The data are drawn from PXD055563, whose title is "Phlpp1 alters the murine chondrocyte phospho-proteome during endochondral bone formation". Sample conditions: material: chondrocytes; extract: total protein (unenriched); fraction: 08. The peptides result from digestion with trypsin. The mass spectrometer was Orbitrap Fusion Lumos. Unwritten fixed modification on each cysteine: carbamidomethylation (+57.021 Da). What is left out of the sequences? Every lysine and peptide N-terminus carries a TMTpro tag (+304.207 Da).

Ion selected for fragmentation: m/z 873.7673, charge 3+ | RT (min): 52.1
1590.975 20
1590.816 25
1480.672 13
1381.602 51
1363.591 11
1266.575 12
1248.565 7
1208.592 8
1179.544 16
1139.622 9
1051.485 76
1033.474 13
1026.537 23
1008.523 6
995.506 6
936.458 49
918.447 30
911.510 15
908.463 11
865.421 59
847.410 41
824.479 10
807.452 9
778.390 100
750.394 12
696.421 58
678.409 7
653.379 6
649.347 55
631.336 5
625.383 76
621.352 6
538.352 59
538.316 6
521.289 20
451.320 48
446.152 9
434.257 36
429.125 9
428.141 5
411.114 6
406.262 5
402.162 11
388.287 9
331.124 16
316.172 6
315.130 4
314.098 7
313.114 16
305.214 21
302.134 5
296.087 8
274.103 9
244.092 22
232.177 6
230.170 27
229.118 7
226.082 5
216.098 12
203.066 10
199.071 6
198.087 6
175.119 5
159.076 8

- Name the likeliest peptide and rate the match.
  ESQESADQSDVIDSQASSK (0.99)

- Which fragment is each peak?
  159.076 int. SA, 198.087 int. SQ-H2O, 203.066 int. SD, 216.098 int. SQ, 229.118 int. ID, 244.092 int. DQ, 274.103 int. SAD, 302.134 int. SDV, 305.214 cleaved tag, 313.114 int. DQS-H2O, 315.130 int. ADQ, 331.124 int. DQS, 402.162 int. SADQ, 406.262 a1, 434.257 b1, 446.152 int. DQSD, 451.320 y1, 521.289 b2, 538.352 y2, 621.352 a3, 625.383 y3, 631.336 b3-H2O, 649.347 b3, 678.409 y4-H2O, 696.421 y4, 750.394 a4, 778.390 b4, 807.452 y5-NH3, 824.479 y5, 847.410 b5-H2O, 865.421 b5, 908.463 a6, 911.510 y6, 918.447 b6-H2O, 936.458 b6, 1008.523 y7-H2O, 1026.537 y7, 1033.474 b7-H2O, 1051.485 b7, 1139.622 y8, 1179.544 b8, 1248.565 b9-H2O, 1266.575 b9, 1363.591 b10-H2O, 1381.602 b10, 1480.672 b11